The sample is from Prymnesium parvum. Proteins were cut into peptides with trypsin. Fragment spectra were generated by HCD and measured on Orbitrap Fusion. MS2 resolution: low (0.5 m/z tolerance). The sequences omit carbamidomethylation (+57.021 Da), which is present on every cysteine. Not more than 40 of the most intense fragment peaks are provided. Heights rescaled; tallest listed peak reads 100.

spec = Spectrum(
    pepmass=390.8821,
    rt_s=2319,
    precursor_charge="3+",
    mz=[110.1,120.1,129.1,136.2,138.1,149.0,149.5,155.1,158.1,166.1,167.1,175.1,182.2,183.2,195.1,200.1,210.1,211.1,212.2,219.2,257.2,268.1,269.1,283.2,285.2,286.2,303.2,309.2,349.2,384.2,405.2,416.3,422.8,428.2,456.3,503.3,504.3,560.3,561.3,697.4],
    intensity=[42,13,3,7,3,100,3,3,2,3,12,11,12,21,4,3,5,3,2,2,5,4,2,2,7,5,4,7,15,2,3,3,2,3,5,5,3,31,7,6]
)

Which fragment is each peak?
175.1 = y1 +R; 303.2 = y2 +Q; 416.3 = y3 +L; 503.3 = y4 +S; 560.3 = y5 +G; 697.4 = y6 +H; 349.2 = y6 2+; 422.8 = y7 2+ +F; 158.1 = y1-NH3; 285.2 = y2-H2O; 210.1 = b2-H2O; 309.2 = b3-H2O; 456.3 = b4-H2O; 200.1 = a2; 110.1 = imm. H; 120.1 = imm. F; 561.3 = y5 M+1

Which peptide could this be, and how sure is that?
1) QVVFHGSLQR: 99%

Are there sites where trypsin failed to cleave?
No, none.

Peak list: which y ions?
y1, y2, y3, y4, y5, y6 and y7.